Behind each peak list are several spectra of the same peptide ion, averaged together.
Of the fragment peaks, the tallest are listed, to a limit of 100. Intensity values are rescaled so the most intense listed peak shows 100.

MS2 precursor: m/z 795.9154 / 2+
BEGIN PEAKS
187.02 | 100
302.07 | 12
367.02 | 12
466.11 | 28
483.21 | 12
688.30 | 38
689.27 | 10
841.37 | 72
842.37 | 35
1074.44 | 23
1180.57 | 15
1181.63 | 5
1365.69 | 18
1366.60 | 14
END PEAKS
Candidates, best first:
* QPGEAPVAPEGVGAVGR [weak]
Ions assigned:
- y_9, 841.37
- y_15, 1365.69
- b_5, 483.21
- b_5-NH3, 466.11
- y_9 M+1, 842.37
- y_15 M+1, 1366.60

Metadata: Sample: Zea mays. The fragmentation method was HCD. Fragment m/z values are accurate only to about 0.5.